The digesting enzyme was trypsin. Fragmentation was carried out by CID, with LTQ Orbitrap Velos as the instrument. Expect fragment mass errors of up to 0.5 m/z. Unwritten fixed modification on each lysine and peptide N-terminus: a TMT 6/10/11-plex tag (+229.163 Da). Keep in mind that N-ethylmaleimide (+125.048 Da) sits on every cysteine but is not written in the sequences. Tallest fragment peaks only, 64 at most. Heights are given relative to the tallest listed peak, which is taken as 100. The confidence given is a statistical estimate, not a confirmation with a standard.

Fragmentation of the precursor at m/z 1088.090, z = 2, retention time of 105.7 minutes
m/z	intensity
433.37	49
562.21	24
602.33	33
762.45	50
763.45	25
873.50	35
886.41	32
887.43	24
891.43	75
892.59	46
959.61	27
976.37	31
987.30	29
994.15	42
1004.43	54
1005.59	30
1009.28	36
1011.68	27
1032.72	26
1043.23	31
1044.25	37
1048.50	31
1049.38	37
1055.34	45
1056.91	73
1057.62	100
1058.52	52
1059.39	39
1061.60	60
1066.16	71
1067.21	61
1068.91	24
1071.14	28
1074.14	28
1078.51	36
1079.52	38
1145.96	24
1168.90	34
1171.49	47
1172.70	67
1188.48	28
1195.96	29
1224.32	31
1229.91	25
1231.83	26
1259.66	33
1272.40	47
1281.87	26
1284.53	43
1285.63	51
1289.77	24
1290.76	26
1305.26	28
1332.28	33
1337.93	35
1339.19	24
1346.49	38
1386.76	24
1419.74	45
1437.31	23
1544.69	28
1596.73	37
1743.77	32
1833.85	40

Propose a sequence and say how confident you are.
ICGEETALIESIEGK
Estimated probability: 99%

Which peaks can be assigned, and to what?
433.37,y(2)
562.21,y(3)
762.45,y(5)
891.43,y(6)
1004.43,y(7)
1188.48,y(9)
1289.77,y(10)
886.41,b(5)
987.30,b(6)
1171.49,b(8)
1284.53,b(9)
763.45,y(5) 13C
892.59,y(6) 13C
1005.59,y(7) 13C

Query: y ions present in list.
y2, y3, y5, y6, y7, y9 and y10.

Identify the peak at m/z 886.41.
m/z 886.41 is identified as b(5), representing the first 5 residues (ICGEE), charge 1+.

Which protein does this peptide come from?
NADH dehydrogenase [ubiquinone] flavoprotein 1, mitochondrial (Ndufv1, Q91YT0), residues 205 to 219.